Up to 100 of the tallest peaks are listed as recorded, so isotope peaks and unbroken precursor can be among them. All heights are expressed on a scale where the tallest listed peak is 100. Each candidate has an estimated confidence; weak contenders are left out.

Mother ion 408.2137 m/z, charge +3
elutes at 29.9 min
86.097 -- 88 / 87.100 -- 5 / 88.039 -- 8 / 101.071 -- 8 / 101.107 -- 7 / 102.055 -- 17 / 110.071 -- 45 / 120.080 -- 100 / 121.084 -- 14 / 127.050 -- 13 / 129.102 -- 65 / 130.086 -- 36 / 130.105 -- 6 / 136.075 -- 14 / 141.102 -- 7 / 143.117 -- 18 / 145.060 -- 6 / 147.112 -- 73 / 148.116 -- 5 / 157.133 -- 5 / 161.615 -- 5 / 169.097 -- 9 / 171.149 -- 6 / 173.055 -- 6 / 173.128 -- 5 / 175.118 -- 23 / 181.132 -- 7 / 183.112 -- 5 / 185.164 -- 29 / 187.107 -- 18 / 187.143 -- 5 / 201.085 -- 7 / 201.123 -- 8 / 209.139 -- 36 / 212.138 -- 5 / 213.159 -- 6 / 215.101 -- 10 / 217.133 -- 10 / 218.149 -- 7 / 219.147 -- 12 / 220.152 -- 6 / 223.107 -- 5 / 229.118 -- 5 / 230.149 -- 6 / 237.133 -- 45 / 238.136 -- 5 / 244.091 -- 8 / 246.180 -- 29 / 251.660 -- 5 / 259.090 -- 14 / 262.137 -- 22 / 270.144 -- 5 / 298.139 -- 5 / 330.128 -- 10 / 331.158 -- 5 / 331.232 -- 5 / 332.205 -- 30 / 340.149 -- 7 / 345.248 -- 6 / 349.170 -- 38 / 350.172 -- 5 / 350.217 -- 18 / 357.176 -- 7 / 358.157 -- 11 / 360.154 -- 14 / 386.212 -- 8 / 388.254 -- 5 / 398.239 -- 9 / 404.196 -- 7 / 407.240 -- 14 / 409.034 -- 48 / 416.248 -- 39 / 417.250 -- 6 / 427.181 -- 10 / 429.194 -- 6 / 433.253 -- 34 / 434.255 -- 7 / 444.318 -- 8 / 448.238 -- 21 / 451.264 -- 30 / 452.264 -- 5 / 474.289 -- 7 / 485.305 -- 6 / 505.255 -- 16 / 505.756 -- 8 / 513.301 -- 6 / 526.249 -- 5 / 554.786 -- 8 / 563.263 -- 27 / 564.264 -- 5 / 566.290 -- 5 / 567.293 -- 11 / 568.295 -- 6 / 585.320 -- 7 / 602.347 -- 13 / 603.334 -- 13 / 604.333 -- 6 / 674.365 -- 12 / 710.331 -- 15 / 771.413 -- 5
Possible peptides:
* KTSVPFDVSDK | 99%
Elemental formula: C54H87N13O19
Mass error: -4.0 ppm
Share of listed intensity explained: 37%
Cleavages seen: 8 of 10
Source protein: Bifunctional protein PyrR (pyrR, A0A0K2GFJ4)
Residues: 95-105
Measured neutral mass: 1221.619 Da
Residues whose order the peaks leave open: K1-T2, S3-V4
Peak identities:
imm F	120.080
y1	147.112
y1-H2O	129.102
b4	416.248
y3	349.170
y1-NH3	130.086
y5	563.263
y2	262.137
y4	448.238
y6	710.331
internal PFD	360.154
imm F isotope	121.084
b4-H2O	398.239
imm D	88.039
a1	101.107
y7++	404.196
b2	230.149
b4 isotope	417.250
a5	485.305
b5	513.301
y1-H2O isotope	130.105
y1 isotope	148.116
y3-H2O	331.158
b2-H2O	212.138
y5 isotope	564.264
a4	388.254
y3 isotope	350.172
Likely co-fragmented peptide: HVLTPAEEVVK, charge 3, m/z 407.90; its peaks: b2 237.133, y2 246.180, y3 345.248, b3 350.217, b4 451.264, y4 474.289, y5 603.334, y6 674.365

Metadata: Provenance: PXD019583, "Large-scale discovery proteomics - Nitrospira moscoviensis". Biological source: Nitrospira moscoviensis. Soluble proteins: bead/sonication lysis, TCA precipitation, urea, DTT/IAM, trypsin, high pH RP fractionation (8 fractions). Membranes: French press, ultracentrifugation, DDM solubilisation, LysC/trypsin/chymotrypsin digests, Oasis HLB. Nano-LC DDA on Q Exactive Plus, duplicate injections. Conditions of this sample: run type: fraction series; strain: M-1; genome: NZ_CP011801.1; material: cells; medium: NOB mineral salts medium with nitrite; setting: membrane bioreactor, steady state; extract: soluble protein fraction, high pH reversed-phase fractionated; fraction: high pH fraction 3. The digesting enzyme was trypsin.